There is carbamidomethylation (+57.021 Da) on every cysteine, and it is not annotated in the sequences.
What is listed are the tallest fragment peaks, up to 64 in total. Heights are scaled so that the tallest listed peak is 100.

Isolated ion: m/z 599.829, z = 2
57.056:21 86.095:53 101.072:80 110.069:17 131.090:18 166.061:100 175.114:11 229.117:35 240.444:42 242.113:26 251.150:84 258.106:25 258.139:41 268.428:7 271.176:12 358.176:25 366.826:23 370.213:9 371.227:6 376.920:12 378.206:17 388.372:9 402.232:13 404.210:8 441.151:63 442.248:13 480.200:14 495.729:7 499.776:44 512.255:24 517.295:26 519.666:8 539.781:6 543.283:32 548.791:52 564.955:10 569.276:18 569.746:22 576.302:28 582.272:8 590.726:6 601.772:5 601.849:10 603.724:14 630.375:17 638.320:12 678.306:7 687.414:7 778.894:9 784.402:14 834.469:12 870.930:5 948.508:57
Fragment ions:
86.095: Imm-L/I
101.072: Imm-Q
110.069: Imm-H
251.150: b2
258.139: y2-H2O
404.210: y3
512.255: b4
517.295: y4
543.283: y9++
569.276: b5
630.375: y5
687.414: y6
834.469: y7
948.508: y8
Peptide: IHNFGIIQEK (99%)
Modifications: none
Chemical formula: C55H87N15O15
Calculated monoisotopic mass: 1197.6506 Da
Cleavages seen: 7 of 9
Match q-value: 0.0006
Protein: Very long-chain specific acyl-CoA dehydrogenase, mitochondrial (ACADVL, A0A3Q2H2J1)
Protein positions: 461-470
Species: Equus caballus

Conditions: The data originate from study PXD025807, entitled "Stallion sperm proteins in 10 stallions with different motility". The sample was taken from Equus caballus. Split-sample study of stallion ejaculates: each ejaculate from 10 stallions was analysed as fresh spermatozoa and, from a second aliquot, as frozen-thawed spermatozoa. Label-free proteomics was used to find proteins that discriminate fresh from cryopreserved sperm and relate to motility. enzyme=trypsin. Fragmentation technique: CID.